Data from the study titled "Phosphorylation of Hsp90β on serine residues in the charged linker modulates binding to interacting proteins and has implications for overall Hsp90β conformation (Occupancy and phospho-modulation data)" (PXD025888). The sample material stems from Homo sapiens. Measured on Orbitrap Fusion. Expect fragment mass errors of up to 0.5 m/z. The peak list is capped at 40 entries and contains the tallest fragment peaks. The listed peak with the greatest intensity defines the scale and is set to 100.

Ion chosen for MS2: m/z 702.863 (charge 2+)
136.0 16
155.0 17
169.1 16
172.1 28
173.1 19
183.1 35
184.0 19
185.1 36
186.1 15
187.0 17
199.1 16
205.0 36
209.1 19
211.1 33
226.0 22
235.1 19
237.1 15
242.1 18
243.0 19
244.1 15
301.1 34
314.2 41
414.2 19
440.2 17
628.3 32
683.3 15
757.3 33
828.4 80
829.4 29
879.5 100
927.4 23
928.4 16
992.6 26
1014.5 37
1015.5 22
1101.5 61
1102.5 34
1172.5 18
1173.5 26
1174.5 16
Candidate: FGVSSVAEAMALGR[Label:13C(6)15N(4)] (firm)
PTMs: a heavy SILAC label on R14; Share of listed intensity explained: 43%; Backbone bonds with an ion: 9 of 13; Protein's organism: Homo sapiens; Measured neutral mass: 1403.711 Da
Ions assigned: 185.1 is y1, 187.0 is b2-H2O, 205.0 is b2, 242.1 is y2, 628.3 is y6, 757.3 is y7, 828.4 is y8, 829.4 is y8 isotope, 927.4 is y9, 928.4 is y9 isotope, 1014.5 is y10, 1015.5 is y10 isotope, 1101.5 is y11, 1102.5 is y11 isotope